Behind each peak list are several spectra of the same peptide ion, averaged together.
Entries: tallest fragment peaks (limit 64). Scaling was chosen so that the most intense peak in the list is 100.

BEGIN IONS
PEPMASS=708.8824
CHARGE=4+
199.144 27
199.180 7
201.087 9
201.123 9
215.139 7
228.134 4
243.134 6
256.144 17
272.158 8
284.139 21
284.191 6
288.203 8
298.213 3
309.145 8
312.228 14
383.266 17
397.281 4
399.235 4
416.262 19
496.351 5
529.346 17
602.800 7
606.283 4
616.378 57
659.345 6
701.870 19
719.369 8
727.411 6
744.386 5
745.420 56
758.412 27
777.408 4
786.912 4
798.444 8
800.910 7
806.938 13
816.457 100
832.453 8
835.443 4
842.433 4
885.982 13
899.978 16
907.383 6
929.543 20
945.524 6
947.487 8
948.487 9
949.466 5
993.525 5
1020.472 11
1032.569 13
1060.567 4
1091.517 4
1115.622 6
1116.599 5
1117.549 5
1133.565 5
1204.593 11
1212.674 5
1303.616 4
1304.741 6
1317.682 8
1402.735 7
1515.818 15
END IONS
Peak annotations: b2 at 199.14, internal-AE at 201.09, internal-SI at 201.12, internal-PW-CO at 256.14, internal-PW at 284.14, y2 at 288.20, internal-LAI at 298.21, b3 at 312.23, b4 at 383.27, internal-VLAI at 397.28, y3-NH3 at 399.24, y3 at 416.26, b5 at 496.35, y4 at 529.35, y5 at 616.38, y23++++ at 659.35, y6-H2O at 727.41, y6 at 745.42, y7-H2O at 798.44, y7 at 816.46, y8 at 929.54, y9 at 1115.62, b11-NH3 at 1116.60, y19++ at 1133.57, y10 at 1212.67, y23++ at 1317.68
Candidates, best first: {"VVLAIANDSHLM[+57.0215]ADLPWIAESIQLR": "about even", "VVLAIANDSH[+57.0215]LMADLPWIAESIQLR": "less likely", "VVLAIANDSHLMAD[+57.0215]LPWIAESIQLR": "less likely", "VVLAIAND[+57.0215]SHLMADLPWIAESIQLR": "less likely"}
Localization is not certain.

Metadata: Source organism: Escherichia coli. Tandem mass spectra were obtained by HCD.